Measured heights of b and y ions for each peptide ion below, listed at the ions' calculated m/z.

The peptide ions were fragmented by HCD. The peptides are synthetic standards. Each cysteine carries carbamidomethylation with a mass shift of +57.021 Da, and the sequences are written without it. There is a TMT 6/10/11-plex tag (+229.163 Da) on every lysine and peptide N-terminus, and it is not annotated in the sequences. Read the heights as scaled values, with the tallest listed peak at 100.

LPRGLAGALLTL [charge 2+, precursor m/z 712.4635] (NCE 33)
* 132.102=3.0 <y1>
* 233.150=33.0 <y2>
* 343.254=15.0 <b1>
* 346.234=3.0 <y3>
* 419.279=2.0 <b6^2+>
* 447.790=2.0 <b7^2+>
* 483.308=12.0 <b8^2+>
* 539.850=63.0 <b9^2+>
* 596.392=100.0 <b10^2+>
* 646.916=65.0 <b11^2+>
* 965.609=5.0 <b8>
* 1078.693=13.0 <b9>
* 1081.673=8.0 <y11>
* 1191.777=10.0 <b10>

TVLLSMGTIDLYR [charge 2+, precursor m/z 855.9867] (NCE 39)
* 175.119=51.0 <y1>
* 331.218=61.0 <b1>
* 338.182=9.0 <y2>
* 430.286=59.0 <b2>
* 451.266=100.0 <y3>
* 543.370=62.0 <b3>
* 566.293=7.0 <y4>
* 656.454=33.0 <b4>
* 679.377=2.0 <y5>
* 743.486=26.0 <b5>
* 780.425=3.0 <y6>
* 837.446=10.0 <y7>
* 874.527=7.0 <b6>
* 931.548=9.0 <b7>
* 968.487=7.0 <y8>
* 1032.596=7.0 <b8>
* 1055.519=21.0 <y9>
* 1145.680=1.0 <b9>
* 1168.603=16.0 <y10>
* 1260.707=11.0 <b10>
* 1281.687=14.0 <y11>
* 1373.791=2.0 <b11>
* 1380.755=9.0 <y12>
* 1536.854=1.0 <b12>

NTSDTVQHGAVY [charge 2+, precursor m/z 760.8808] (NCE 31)
* 182.081=2.0 <y1>
* 281.150=1.0 <y2>
* 344.213=3.0 <b1>
* 445.261=2.0 <b2>
* 532.293=1.0 <b3>
* 546.267=12.0 <y5>
* 556.780=29.0 <b8^2+>
* 585.291=100.0 <b9^2+>
* 620.810=95.0 <b10^2+>
* 647.320=23.0 <b4>
* 670.344=38.0 <b11^2+>
* 674.326=1.0 <y6>
* 748.367=25.0 <b5>
* 847.436=37.0 <b6>
* 874.442=1.0 <y8>
* 975.494=81.0 <b7>
* 1112.553=2.0 <b8>

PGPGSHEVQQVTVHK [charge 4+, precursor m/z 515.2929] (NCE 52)
* 257.171=41.0 <y2^2+>
* 306.705=2.0 <y3^2+>
* 327.223=1.0 <b1>
* 376.276=100.0 <y1>
* 381.708=63.0 <b6^2+>
* 384.244=45.0 <b2>
* 446.230=99.0 <b7^2+>
* 481.297=2.0 <b3>
* 495.764=20.0 <b8^2+>
* 513.335=46.0 <y2>
* 538.319=24.0 <b4>
* 559.793=8.0 <b9^2+>
* 612.403=8.0 <y3>
* 623.823=2.0 <b10^2+>
* 625.351=49.0 <b5>
* 713.451=6.0 <y4>
* 762.410=7.0 <b6>
* 812.519=1.0 <y5>
* 891.452=5.0 <b7>
* 990.521=2.0 <b8>

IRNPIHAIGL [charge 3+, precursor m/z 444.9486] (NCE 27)
* 132.102=6.0 <y1>
* 189.123=13.0 <y2>
* 302.207=2.0 <y3>
* 373.245=13.0 <y4>
* 412.271=7.0 <b5^2+>
* 480.801=54.0 <b6^2+>
* 516.319=100.0 <b7^2+>
* 572.861=21.0 <b8^2+>
* 601.372=16.0 <b9^2+>
* 823.535=1.0 <b5>